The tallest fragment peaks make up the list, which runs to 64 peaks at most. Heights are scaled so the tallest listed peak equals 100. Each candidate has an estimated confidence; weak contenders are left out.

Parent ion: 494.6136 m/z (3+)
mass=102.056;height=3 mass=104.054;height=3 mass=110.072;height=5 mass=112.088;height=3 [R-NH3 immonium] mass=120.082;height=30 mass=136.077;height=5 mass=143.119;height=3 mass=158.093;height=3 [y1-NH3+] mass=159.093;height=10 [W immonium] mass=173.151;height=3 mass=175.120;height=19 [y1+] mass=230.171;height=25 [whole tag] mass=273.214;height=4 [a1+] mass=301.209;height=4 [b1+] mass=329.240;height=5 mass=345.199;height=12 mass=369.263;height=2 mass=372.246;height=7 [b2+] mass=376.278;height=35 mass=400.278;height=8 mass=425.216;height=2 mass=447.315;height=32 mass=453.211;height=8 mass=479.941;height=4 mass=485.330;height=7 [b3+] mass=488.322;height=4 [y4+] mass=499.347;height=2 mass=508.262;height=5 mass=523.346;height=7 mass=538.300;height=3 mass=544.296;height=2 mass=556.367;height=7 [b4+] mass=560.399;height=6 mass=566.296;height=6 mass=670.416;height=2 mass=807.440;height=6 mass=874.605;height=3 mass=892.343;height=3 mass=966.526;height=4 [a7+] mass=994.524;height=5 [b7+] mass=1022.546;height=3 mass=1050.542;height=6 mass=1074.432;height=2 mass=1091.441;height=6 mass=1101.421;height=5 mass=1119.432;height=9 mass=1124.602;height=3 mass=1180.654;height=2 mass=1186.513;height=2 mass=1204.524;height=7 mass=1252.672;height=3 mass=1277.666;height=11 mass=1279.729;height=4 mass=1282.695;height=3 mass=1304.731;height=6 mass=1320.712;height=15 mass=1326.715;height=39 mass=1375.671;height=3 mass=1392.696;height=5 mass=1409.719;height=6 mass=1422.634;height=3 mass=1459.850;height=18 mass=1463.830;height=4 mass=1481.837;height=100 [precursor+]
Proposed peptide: [TMT6plex]-AALAWTEVLTR, carrying a sodium ion in place of a proton (+21.982 Da) at an undetermined site
Reliability: 0.40
Other possibilities: another sequence or form 0.60
Observed mass: 1480.819 Da

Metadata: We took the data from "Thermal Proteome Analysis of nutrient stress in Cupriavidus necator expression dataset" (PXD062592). Source species: Cupriavidus necator H16. Recorded for this sample: strain: H16; material: cells. Proteins were subjected to digestion with trypsin. Data acquired on Q Exactive. Multiply charged fragments may be listed at their singly charged m/z, since the data were charge-deconvoluted.